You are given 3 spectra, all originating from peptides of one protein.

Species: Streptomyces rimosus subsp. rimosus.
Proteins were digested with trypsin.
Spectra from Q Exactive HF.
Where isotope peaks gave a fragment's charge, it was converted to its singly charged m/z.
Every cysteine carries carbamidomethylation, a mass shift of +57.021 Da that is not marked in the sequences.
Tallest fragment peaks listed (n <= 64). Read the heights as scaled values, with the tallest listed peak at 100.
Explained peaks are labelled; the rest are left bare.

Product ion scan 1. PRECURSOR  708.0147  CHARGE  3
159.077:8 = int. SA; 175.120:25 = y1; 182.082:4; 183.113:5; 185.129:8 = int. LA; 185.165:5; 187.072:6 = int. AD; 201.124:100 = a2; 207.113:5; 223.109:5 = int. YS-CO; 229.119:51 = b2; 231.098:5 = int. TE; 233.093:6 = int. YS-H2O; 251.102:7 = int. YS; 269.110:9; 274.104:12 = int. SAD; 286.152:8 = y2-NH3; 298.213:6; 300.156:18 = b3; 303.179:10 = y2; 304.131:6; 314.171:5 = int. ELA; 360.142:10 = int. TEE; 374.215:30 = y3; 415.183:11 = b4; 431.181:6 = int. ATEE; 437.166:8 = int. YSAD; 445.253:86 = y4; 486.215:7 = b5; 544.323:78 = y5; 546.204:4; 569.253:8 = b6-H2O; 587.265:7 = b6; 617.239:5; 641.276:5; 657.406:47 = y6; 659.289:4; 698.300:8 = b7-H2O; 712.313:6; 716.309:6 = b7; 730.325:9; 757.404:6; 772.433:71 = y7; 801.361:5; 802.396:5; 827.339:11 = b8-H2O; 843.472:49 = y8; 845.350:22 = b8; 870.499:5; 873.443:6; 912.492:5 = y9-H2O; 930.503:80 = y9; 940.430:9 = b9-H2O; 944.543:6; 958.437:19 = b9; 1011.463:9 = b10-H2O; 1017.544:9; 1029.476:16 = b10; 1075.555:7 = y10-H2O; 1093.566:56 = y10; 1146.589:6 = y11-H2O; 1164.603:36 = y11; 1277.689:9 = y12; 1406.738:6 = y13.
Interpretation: DLADATEELAYSADLVAAQR
Chance of being right: 99%
Could also be: -

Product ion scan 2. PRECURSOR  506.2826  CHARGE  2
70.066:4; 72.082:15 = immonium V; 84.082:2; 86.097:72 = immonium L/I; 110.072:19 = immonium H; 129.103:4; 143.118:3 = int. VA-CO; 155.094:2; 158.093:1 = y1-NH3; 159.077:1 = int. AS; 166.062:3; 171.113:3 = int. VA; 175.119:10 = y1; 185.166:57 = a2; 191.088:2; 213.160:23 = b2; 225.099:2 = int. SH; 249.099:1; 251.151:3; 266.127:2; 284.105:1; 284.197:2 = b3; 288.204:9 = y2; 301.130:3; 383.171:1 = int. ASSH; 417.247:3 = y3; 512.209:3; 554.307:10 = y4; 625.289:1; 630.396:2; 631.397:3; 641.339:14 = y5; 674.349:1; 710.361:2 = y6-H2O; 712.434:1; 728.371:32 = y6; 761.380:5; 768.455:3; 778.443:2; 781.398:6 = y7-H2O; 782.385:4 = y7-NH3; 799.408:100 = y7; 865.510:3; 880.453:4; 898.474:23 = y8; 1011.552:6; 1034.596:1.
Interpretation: IVASSHELR
Chance of being right: 99%
Could also be: -

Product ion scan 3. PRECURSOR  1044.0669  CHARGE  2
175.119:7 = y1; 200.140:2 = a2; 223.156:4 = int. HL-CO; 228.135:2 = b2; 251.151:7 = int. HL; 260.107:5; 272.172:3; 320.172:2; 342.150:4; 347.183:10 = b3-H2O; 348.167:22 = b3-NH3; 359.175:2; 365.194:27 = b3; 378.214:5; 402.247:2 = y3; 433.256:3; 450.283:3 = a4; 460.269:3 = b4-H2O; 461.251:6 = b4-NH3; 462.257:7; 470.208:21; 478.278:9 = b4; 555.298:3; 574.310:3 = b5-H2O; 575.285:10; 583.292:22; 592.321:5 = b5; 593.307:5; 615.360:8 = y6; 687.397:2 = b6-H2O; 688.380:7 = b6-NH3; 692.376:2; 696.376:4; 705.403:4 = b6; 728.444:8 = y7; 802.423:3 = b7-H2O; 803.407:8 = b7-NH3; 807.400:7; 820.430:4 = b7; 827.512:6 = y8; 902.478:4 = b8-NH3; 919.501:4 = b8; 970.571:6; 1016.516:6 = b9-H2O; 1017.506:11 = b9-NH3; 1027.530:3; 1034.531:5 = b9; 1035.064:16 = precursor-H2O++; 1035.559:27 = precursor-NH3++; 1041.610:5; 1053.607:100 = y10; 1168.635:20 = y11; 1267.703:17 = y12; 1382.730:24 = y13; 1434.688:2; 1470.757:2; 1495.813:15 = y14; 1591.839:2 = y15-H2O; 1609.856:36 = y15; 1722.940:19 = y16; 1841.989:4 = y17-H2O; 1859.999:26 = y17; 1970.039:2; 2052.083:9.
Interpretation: QVHLNLDVDPEVLGGVQVR
Chance of being right: 99%
Could also be: -

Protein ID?
ATP synthase subunit delta (atpH, A0ABY3YYH3).

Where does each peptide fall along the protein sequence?
DLADATEELAYSADLVAAQR (94-113), IVASSHELR (130-138), QVHLNLDVDPEVLGGVQVR (230-248).

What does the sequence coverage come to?
The protein has 271 residues and they cover 48 of them (18%).